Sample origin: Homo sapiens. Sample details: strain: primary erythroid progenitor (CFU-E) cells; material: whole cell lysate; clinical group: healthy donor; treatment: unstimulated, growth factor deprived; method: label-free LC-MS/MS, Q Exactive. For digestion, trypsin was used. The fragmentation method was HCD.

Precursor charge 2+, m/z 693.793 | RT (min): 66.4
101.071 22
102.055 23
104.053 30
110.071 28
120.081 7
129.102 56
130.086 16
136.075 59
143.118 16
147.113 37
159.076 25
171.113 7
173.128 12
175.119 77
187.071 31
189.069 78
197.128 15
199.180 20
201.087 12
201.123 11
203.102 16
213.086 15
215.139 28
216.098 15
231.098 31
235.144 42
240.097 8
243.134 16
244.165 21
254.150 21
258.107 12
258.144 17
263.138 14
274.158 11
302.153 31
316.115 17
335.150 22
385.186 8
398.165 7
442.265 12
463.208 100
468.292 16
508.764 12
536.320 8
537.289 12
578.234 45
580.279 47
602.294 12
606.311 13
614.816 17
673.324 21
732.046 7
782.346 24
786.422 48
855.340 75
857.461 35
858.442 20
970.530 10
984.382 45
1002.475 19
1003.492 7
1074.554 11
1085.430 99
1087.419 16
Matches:
#1 MGITEYNN(+0.98)QC(+57.02)R (95%)
PTMs: deamidation on N8 and carbamidomethylation on C10 | Elemental formula: C55H87N17O21S2 | Calculated mass: 1385.5704 Da | Backbone bonds with an ion: 8 of 10 | Protein: Isoleucine--tRNA ligase, cytoplasmic (IARS1, P41252) | Location: 111-121 | Protein's organism: Homo sapiens | Measured neutral mass: 1385.571 Da
Peak annotations:
101.071 22 immonium Q
102.055 23 immonium E
104.053 30 immonium M
110.071 28 unknown
120.081 7 unknown
129.102 56 unknown
130.086 16 unknown
136.075 59 immonium Y
143.118 16 int(GI-CO)
147.113 37 unknown
159.076 25 unknown
171.113 7 int(GI)
173.128 12 unknown
175.119 77 y1+
187.071 31 unknown
189.069 78 b2+
197.128 15 int(IT-H2O)
199.180 20 unknown
201.087 12 unknown
201.123 11 unknown
203.102 16 int(TE-CO)
213.086 15 int(TE-H2O)
215.139 28 int(IT)
216.098 15 unknown
231.098 31 int(TE)
235.144 42 unknown
240.097 8 unknown
243.134 16 unknown
244.165 21 unknown
254.150 21 unknown
258.107 12 unknown
258.144 17 unknown
263.138 14 unknown
274.158 11 a3+
302.153 31 b3+
316.115 17 unknown
335.150 22 y2+
385.186 8 b4-H2O+
398.165 7 unknown
442.265 12 unknown
463.208 100 y3+
468.292 16 unknown
508.764 12 unknown
536.320 8 unknown
537.289 12 unknown
578.234 45 y4+
580.279 47 unknown
602.294 12 unknown
606.311 13 unknown
614.816 17 unknown
673.324 21 unknown
732.046 7 unknown
782.346 24 unknown
786.422 48 unknown
855.340 75 y6+
857.461 35 unknown
858.442 20 unknown
970.530 10 unknown
984.382 45 y7+
1002.475 19 unknown
1003.492 7 unknown
1074.554 11 unknown
1085.430 99 y8+
1087.419 16 unknown